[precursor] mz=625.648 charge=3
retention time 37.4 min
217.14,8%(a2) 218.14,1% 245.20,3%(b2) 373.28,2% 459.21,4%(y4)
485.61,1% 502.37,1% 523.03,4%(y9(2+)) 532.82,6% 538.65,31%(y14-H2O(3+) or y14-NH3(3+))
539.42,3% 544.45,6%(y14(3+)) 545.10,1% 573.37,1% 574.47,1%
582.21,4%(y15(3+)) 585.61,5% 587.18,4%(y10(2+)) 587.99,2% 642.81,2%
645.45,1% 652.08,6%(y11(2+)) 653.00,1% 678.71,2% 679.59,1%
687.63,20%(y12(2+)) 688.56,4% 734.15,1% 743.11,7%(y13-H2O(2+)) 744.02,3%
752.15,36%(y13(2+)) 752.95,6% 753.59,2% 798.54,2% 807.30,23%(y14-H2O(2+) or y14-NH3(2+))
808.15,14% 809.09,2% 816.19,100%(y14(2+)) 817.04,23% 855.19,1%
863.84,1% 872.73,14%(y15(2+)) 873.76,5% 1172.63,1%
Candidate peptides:
#1 MIQEAEENREADALKK, very strong
Formula: C77H131N23O29S
Calculated mass: 1873.9204 Da
Intensity explained: 73%
Species: Mesomycoplasma hyopneumoniae

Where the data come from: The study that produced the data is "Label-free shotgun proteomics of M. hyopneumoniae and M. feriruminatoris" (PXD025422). The study covers Mesomycoplasma hyopneumoniae 232 and Mycoplasma feriruminatoris. Experimental condition: strain: 232; material: cells; medium: Hayflick medium without glucose with 0.5% sodium pyruvate; time: 48 h growth. Digestion: trypsin. Fragmentation by CID; spectra measured on LTQ Orbitrap Velos. Low-resolution MS/MS; allow 0.5 m/z on fragment masses.